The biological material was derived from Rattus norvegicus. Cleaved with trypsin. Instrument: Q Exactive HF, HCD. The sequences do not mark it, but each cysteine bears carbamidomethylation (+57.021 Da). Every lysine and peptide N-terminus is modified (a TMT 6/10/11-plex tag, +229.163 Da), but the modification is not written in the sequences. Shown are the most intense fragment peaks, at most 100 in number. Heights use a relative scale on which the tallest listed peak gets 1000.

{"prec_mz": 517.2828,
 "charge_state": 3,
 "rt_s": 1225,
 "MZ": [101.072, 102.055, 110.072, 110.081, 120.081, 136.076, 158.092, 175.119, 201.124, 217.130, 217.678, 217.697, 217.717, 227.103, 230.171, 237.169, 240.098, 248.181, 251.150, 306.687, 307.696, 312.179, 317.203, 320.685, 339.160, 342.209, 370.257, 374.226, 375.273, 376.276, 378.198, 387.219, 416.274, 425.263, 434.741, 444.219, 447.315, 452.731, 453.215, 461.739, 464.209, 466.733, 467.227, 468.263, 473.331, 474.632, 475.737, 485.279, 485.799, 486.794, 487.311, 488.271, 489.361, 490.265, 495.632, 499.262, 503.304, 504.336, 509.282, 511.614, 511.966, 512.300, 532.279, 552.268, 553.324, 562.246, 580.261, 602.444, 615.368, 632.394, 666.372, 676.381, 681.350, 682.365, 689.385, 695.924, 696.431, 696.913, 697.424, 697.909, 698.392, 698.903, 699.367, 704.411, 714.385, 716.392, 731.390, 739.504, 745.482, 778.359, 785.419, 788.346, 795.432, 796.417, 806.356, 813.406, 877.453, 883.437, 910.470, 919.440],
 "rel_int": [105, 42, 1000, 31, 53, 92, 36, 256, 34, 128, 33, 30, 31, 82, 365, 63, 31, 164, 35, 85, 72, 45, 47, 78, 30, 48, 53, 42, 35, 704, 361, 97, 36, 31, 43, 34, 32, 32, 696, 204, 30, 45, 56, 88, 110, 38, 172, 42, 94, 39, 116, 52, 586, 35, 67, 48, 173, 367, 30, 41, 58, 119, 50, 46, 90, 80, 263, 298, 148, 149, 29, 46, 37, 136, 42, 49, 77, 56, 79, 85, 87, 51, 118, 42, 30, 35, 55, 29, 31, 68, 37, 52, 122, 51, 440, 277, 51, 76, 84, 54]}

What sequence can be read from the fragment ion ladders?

The precursor appears at m/z 517.2828 with charge 3+; its neutral mass is 1548.827 Da.

y series (read from the C-terminus; start 19.018, water plus a proton):
y1 175.119: +156.101 = R
y2 312.179: +137.060 = H
y3 425.263: +113.084 = L/I
y4 553.324: +128.061 = Q
y5 682.365: +129.041 = E
y7 910.470: +228.105 = a gap, perhaps D + L/I, or E + V, or M + P, or N + N
Remaining mass between the last y ion and MH+: 639.36 = an unassigned stretch

b ladder, read from the N-terminal end, beginning with a proton (1.007):
b1 317.203: +316.196 = S with the terminal +229.16
b2 416.274: +99.071 = V
b3 503.304: +87.030 = S

Joining the ladders at b 503.304 and y 910.470: 137.07 = H

So far the sequence reads SVSH[gap 228.105]EQLHR, with masses in place of the unread parts. Any L could be I.

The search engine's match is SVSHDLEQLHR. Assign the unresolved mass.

228.105 = DL (calculated 228.111)
Total: 1548.821 Da calculated, 1548.827 Da from the precursor.

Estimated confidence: 0.99
Fragment ions: 110.07 is immonium H; 230.17 is intact tag; 378.20 is b5++; 175.12 is y1; 503.30 is b3; 682.37 is y5; 101.07 is immonium Q; 553.32 is y4; 910.47 is y7; 320.69 is b4++; 499.26 is b7++; 317.20 is b1; 312.18 is y2; 434.74 is b6++; 102.06 is immonium E; 416.27 is b2; 158.09 is y1-NH3; 425.26 is y3